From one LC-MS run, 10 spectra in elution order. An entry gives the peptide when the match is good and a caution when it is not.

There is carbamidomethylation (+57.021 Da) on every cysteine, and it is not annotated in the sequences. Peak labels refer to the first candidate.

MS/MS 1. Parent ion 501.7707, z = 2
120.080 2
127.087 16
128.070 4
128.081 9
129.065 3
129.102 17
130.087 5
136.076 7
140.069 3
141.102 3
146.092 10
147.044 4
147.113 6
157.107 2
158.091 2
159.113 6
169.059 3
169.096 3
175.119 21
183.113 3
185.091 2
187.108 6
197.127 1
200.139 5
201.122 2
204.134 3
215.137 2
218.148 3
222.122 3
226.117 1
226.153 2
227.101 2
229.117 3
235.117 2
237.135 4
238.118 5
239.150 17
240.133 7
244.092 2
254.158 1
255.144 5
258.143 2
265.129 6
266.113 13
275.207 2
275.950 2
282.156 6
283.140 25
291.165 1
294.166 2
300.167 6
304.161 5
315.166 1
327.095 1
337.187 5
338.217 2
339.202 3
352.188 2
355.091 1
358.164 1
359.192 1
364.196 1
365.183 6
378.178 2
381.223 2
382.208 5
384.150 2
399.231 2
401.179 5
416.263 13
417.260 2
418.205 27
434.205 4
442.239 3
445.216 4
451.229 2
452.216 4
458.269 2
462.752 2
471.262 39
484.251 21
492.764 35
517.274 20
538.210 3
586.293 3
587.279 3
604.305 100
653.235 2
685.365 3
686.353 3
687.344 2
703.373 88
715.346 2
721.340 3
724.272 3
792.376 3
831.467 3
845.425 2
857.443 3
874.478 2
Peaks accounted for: 157.107 (y1-H2O), 158.091 (y1-NH3), 159.113 (int. VS-CO), 169.096 (int. VS-H2O), 175.119 (y1), 187.108 (int. VS), 244.092 (int. NE), 282.156 (b2-H2O), 283.140 (b2-NH3), 300.167 (b2), 304.161 (y2), 352.188 (y6²⁺), 381.223 (b3-H2O), 382.208 (b3-NH3), 399.231 (b3), 401.179 (y3-NH3), 418.205 (y3), 492.764 (precursor-H2O²⁺), 517.274 (y4), 586.293 (y5-H2O), 587.279 (y5-NH3), 604.305 (y5), 685.365 (y6-H2O), 686.353 (y6-NH3), 703.373 (y6), 857.443 (y7-NH3), 874.478 (y7)
Leading candidate: QK(+43.01)VSVNER
Confidence: favoured, 70%
Lower-ranked matches: (+43.01)-QKVSVNER (outside chance, 20%)
The peaks do not settle the modification site.

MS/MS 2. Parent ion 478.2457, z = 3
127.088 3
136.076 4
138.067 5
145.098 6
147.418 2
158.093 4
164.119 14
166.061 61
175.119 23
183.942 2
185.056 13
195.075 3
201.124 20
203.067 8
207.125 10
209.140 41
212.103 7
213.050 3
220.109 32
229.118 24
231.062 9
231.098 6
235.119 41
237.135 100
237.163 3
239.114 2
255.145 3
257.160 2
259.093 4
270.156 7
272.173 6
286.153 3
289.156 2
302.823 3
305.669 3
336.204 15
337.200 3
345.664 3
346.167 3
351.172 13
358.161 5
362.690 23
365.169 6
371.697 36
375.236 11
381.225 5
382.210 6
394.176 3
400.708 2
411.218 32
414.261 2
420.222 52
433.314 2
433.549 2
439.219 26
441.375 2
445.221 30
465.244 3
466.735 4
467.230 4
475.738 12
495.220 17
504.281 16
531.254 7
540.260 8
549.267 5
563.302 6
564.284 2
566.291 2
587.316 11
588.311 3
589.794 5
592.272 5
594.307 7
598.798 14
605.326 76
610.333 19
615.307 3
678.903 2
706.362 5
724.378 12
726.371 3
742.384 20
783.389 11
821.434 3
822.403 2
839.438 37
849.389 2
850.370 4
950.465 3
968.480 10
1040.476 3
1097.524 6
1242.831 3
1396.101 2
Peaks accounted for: 158.093 (y1-NH3), 175.119 (y1), 201.124 (int. TV), 207.125 (int. PH-CO), 209.140 (a2), 229.118 (int. VE), 231.098 (int. TE), 235.119 (int. PH), 237.135 (b2), 239.114 (int. HT), 257.160 (y2-NH3), 259.093 (int. EE), 336.204 (b3), 358.161 (int. VEE), 362.690 (y6-H2O²⁺), 371.697 (y6²⁺), 375.236 (y3), 411.218 (y7-H2O²⁺), 420.222 (y7²⁺), 445.221 (y11³⁺), 465.244 (b4), 475.738 (y8-H2O²⁺), 495.220 (int. HVEE), 504.281 (y4), 540.260 (y9-H2O²⁺), 549.267 (y9²⁺), 587.316 (y5-H2O), 589.794 (y10-H2O²⁺), 598.798 (y10²⁺), 605.326 (y5), 724.378 (y6-H2O), 742.384 (y6), 821.434 (y7-H2O), 839.438 (y7), 950.465 (y8-H2O), 968.480 (y8), 1040.476 (b9-H2O), 1097.524 (y9)
Leading candidate: VHVEEPHTETVR
Confidence: secure, 99%
Lower-ranked matches: none
PTMs: none; Calculated monoisotopic mass: 1431.7106 Da; Cleavages seen: 10 of 11; Order not shown by the fragments: T10-V11

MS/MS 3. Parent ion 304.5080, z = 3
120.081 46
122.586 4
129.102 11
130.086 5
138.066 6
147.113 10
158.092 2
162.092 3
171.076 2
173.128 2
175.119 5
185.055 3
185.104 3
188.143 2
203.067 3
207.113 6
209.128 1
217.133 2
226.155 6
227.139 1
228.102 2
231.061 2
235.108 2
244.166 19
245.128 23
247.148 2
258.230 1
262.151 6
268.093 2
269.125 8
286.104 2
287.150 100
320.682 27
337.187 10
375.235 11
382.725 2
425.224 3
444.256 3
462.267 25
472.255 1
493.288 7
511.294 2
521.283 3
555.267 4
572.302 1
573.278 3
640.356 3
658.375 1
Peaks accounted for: 120.081 (immonium F), 122.586 (y2²⁺), 129.102 (y1-H2O), 130.086 (y1-NH3), 147.113 (y1), 226.155 (y2-H2O), 227.139 (y2-NH3), 244.166 (y2), 287.150 (b2-NH3), 382.725 (y7²⁺), 555.267 (b5)
Leading candidate: FRPD(-18.01)GLPK
Confidence: probable, 85%
Lower-ranked matches: none
PTMs: dehydration on D4; Calculated monoisotopic mass: 910.5025 Da; Cleavages seen: 4 of 7; Order not shown by the fragments: R2-G5

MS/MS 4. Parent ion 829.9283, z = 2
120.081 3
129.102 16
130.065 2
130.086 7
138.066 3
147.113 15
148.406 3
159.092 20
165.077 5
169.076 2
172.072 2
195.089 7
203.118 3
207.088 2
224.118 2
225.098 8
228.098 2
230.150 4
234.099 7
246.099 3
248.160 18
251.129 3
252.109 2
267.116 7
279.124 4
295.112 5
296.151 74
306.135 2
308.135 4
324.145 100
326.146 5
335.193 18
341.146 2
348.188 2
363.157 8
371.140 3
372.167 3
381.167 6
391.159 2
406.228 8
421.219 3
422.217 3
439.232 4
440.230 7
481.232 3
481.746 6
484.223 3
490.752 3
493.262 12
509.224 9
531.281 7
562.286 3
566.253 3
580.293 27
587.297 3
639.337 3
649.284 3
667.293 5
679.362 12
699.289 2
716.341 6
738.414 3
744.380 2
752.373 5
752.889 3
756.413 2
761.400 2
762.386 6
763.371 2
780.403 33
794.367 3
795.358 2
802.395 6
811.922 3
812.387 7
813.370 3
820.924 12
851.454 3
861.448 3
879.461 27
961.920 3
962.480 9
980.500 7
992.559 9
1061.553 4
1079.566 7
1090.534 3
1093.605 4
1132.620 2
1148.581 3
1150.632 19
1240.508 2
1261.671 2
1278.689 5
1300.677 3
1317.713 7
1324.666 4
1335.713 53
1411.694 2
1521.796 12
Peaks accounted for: 129.102 (y1-H2O), 130.086 (y1-NH3), 147.113 (y1), 159.092 (immonium W), 230.150 (y2-H2O), 248.160 (y2), 296.151 (a2), 306.135 (b2-H2O), 324.145 (b2), 335.193 (y3), 363.157 (b3-H2O), 372.167 (int. WGQ), 381.167 (b3), 406.228 (y4), 440.230 (b8²⁺), 481.232 (a4), 481.746 (b9-H2O²⁺), 490.752 (b9²⁺), 493.262 (y5), 509.224 (b4), 531.281 (b10-H2O²⁺), 562.286 (y6-H2O), 566.253 (b5), 580.293 (y6), 649.284 (b6-H2O), 667.293 (b6), 679.362 (y7), 752.889 (y15-NH3²⁺), 761.400 (y15²⁺), 780.403 (y8), 820.924 (precursor-H2O²⁺), 962.480 (b9-H2O), 980.500 (b9), 992.559 (y10), 1061.553 (b10-H2O), 1079.566 (b10), 1093.605 (y11), 1132.620 (y12-H2O), 1148.581 (b11-H2O), 1150.632 (y12), 1261.671 (y13-NH3), 1278.689 (y13), 1317.713 (y14-H2O), 1324.666 (b13), 1335.713 (y14), 1411.694 (b14), 1521.796 (y15)
Leading candidate: HWGQGTLVTVSSASTK
Confidence: secure, 99%
Lower-ranked matches: none
PTMs: none; Calculated monoisotopic mass: 1657.8424 Da; Cleavages seen: 14 of 15; Order not shown by the fragments: L7-V8

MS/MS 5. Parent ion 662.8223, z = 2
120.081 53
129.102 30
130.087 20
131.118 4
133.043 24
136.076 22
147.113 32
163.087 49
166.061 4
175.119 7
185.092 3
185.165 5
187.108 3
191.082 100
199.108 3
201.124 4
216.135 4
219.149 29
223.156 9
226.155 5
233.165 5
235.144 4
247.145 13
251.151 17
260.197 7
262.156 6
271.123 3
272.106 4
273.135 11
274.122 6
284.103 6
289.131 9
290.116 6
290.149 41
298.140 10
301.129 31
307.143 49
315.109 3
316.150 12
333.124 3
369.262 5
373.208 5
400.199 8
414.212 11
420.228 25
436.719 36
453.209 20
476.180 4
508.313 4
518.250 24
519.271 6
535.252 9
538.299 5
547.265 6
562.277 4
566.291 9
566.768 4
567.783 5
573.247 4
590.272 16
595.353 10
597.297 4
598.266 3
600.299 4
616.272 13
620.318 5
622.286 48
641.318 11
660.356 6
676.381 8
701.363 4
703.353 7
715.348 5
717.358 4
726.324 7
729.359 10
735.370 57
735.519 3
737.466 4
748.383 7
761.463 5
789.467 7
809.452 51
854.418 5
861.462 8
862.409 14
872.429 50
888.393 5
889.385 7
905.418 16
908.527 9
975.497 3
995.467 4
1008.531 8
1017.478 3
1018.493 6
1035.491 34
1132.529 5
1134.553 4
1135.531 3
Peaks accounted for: 120.081 (immonium F), 129.102 (y1-H2O), 130.087 (y1-NH3), 133.043 (immonium C(cam)), 136.076 (immonium Y), 147.113 (y1), 163.087 (a1), 191.082 (b1), 201.124 (int. LS), 223.156 (int. HL-CO), 251.151 (int. HL), 262.156 (a2), 273.135 (int. YH-CO), 274.122 (int. LC), 289.131 (y2-H2O), 290.116 (y2-NH3), 290.149 (b2), 298.140 (int. LSD-H2O), 301.129 (int. YH), 307.143 (y2), 316.150 (int. LSD), 400.199 (int. VYH), 414.212 (int. YHL), 420.228 (y3), 436.719 (y7²⁺), 453.209 (b3), 476.180 (int. SDLC), 518.250 (y8²⁺), 535.252 (y4), 562.277 (a4), 567.783 (y9²⁺), 590.272 (b4), 622.286 (y5), 703.353 (b5), 717.358 (y6-H2O), 735.370 (y6), 854.418 (y7-H2O), 872.429 (y7), 905.418 (b7), 1017.478 (y8-H2O), 1018.493 (b8), 1035.491 (y8), 1134.553 (y9)
Leading candidate: (+43.01)-FVYHLSDLCK
Confidence: probable, 90%
Lower-ranked matches: none
PTMs: carbamylation on the N-terminus; Calculated monoisotopic mass: 1323.6282 Da; Cleavages seen: 9 of 9; Order not shown by the fragments: none

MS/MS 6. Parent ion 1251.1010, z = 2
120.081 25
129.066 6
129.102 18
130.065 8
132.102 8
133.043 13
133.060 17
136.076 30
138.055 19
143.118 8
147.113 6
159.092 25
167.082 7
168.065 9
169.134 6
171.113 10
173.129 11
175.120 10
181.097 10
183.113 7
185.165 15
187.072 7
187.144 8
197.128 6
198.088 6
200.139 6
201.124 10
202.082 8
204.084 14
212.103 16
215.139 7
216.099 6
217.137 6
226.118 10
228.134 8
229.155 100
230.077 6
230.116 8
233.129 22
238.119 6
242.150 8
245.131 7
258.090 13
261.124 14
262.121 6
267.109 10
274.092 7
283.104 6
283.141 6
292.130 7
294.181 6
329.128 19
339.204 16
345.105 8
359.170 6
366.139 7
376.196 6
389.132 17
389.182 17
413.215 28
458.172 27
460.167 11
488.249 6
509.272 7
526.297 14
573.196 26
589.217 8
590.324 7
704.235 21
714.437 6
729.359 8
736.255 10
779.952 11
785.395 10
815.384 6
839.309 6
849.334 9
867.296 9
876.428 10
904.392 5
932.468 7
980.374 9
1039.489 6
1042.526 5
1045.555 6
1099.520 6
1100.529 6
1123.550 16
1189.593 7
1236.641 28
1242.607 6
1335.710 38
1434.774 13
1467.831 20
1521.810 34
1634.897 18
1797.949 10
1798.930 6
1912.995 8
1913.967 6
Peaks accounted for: 129.102 (y1-H2O), 133.043 (immonium C(cam)), 136.076 (immonium Y), 147.113 (y1), 329.128 (int. PCA), 389.132 (b3), 413.215 (y3), 458.172 (int. PCAE), 460.167 (b4), 509.272 (y4-NH3), 526.297 (y4), 573.196 (int. PCAED), 589.217 (b5), 704.235 (b6), 736.255 (int. PCAEDY), 785.395 (y6), 839.309 (a7), 867.296 (b7), 980.374 (b8), 1123.550 (y9), 1236.641 (y10), 1335.710 (y11), 1434.774 (y12), 1521.810 (y13), 1634.897 (y14), 1797.949 (y15), 1912.995 (y16)
Leading candidate: MPCAEDYLSVVLN(-17.03)QLCVLHEK
Confidence: uncertain, 55%
Lower-ranked matches: MPCAEDYLSVVLNQ(-17.03)LCVLHEK (outside chance, 20%)
The peaks do not settle the modification site.

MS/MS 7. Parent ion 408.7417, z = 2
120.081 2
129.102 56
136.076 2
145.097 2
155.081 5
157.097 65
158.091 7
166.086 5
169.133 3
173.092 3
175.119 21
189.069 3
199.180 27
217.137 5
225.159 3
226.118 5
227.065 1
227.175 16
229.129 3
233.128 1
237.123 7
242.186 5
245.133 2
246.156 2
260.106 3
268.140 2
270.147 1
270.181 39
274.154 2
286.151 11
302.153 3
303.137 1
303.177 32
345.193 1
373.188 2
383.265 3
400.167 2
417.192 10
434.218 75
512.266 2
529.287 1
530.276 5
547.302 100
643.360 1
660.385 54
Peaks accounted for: 129.102 (a1), 157.097 (b1), 158.091 (y1-NH3), 175.119 (y1), 189.069 (int. MG), 199.180 (int. LL-CO), 217.137 (int. LM-CO), 227.175 (int. LL), 229.129 (y2-NH3), 242.186 (a2), 245.133 (int. LM), 246.156 (y2), 260.106 (int. MGA), 270.181 (b2), 274.154 (y5²⁺), 286.151 (y3-NH3), 302.153 (int. LMG), 303.177 (y3), 373.188 (int. LMGA), 383.265 (b3), 417.192 (y4-NH3), 434.218 (y4), 530.276 (y5-NH3), 547.302 (y5), 643.360 (y6-NH3), 660.385 (y6)
Leading candidate: (+43.01)-LLLMGAR
Confidence: probable, 90%
Lower-ranked matches: none
PTMs: carbamylation on the N-terminus; Calculated monoisotopic mass: 815.4687 Da; Cleavages seen: 6 of 6; Order not shown by the fragments: none

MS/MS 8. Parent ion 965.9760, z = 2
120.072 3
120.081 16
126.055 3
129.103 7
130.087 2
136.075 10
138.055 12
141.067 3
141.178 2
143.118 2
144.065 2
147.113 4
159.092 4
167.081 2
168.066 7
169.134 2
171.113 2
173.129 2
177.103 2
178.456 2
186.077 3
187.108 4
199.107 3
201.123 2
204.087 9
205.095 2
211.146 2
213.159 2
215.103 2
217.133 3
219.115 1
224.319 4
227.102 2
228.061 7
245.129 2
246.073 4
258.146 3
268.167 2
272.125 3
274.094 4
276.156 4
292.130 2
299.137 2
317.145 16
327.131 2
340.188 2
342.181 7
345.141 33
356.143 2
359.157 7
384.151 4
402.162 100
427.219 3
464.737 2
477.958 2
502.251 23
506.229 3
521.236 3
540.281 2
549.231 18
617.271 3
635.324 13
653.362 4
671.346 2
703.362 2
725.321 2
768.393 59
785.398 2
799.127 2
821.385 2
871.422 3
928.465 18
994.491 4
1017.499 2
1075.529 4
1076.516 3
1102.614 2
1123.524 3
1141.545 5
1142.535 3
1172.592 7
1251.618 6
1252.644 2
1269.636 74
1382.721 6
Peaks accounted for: 120.081 (immonium F), 129.103 (y1-H2O), 130.087 (y1-NH3), 147.113 (y1), 171.113 (int. PT-CO), 177.103 (int. GF-CO), 187.108 (int. DV-CO), 199.107 (int. PT), 205.095 (int. GF), 211.146 (int. LP), 215.103 (int. DV), 217.133 (int. PF-CO), 227.102 (int. PE), 228.061 (b2-H2O), 245.129 (int. PF), 246.073 (b2), 258.146 (y2-H2O), 272.125 (int. DVG), 276.156 (y2), 317.145 (a3), 327.131 (b3-H2O), 342.181 (int. PPF), 345.141 (b3), 356.143 (int. PEE), 384.151 (b4-H2O), 402.162 (b4), 427.219 (int. PTLD), 464.737 (y8²⁺), 502.251 (y4), 521.236 (a5), 540.281 (int. PPFPT), 549.231 (b5), 617.271 (y5), 635.324 (y11²⁺), 653.362 (int. PPFPTL), 671.346 (int. PFPTLD), 785.398 (y14-NH3²⁺), 928.465 (y8), 1075.529 (y9), 1172.592 (y10), 1251.618 (y11-H2O), 1269.636 (y11), 1382.721 (y12)
Leading candidate: (+43.01)-SDVGFLPPFPTLDPEEK
Confidence: probable, 90%
Lower-ranked matches: none
PTMs: carbamylation on the N-terminus; Calculated monoisotopic mass: 1929.9360 Da; Cleavages seen: 12 of 16; Order not shown by the fragments: S1-D2, P10-L12, P14-E15

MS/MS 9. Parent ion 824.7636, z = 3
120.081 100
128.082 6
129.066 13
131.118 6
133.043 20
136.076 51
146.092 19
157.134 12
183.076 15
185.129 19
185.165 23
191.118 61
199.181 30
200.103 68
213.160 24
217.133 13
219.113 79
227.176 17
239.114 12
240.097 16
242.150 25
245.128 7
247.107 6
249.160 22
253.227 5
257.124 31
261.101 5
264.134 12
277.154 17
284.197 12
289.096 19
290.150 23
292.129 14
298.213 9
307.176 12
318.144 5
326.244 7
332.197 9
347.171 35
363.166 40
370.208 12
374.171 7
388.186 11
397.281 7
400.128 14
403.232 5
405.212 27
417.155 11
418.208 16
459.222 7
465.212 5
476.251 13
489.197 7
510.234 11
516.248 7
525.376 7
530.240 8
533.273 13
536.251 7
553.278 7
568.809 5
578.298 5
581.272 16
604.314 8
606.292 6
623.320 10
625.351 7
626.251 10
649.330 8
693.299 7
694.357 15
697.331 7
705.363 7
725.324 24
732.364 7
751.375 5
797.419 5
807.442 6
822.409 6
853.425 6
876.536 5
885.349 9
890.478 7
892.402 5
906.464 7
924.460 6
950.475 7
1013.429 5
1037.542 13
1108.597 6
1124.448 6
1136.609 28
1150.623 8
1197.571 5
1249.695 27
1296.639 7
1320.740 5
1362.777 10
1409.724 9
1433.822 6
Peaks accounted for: 120.081 (immonium F), 200.103 (y3²⁺), 264.134 (y4²⁺), 510.234 (y4-NH3), 553.278 (a5), 581.272 (b5), 623.320 (y5-NH3), 807.442 (b14²⁺), 924.460 (b8), 1037.542 (b9)
Leading candidate: QHDVTQSKLFSLKTSMIQHDK isolated at M+1
Confidence: outside chance, 35%
Lower-ranked matches: none

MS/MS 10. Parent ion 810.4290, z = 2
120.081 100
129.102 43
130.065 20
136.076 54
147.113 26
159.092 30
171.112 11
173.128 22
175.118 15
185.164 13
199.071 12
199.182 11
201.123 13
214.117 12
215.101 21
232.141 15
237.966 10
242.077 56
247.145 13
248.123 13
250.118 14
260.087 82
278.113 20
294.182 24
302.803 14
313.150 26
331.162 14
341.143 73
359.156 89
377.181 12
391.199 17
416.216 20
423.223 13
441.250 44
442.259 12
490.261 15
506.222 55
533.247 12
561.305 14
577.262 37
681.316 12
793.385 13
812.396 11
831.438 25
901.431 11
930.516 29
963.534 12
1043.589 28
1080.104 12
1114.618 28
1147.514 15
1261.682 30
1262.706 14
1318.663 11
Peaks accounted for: 120.081 (immonium F), 129.102 (y1-H2O), 136.076 (immonium Y), 147.113 (y1), 173.128 (int. TV-CO), 201.123 (int. TV), 214.117 (int. VN), 242.077 (b2-H2O), 247.145 (int. VF), 250.118 (int. NY-CO), 260.087 (b2), 278.113 (int. NY), 294.182 (y2), 331.162 (a3), 341.143 (b3-H2O), 359.156 (b3), 377.181 (int. VNY), 391.199 (int. NYI), 416.216 (y6²⁺), 441.250 (y3), 506.222 (b4), 577.262 (b5), 831.438 (y6), 930.516 (y7), 1043.589 (y8), 1114.618 (y9), 1261.682 (y10)
Leading candidate: (+43.01)-DTVFALVNYIFFK
Confidence: probable, 90%
Lower-ranked matches: none
PTMs: carbamylation on the N-terminus; Calculated monoisotopic mass: 1618.8395 Da; Cleavages seen: 9 of 12; Order not shown by the fragments: D1-T2, N8-I10

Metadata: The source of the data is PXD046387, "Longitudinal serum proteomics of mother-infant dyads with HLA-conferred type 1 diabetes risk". This one is from Homo sapiens. Serum diluted in 8 M urea, reduced (DTT), alkylated (IAA), trypsin digested, SepPak desalted; 500 ng on EASY-nLC 1200 with 40 cm C18 column, Q Exactive HF, data-dependent top-15 HCD. Conditions of this sample: material: serum; clinical group: HLA-conferred type 1 diabetes risk; time: time of delivery. Proteins were cut into peptides with trypsin. Data were collected with HCD fragmentation on Q Exactive HF.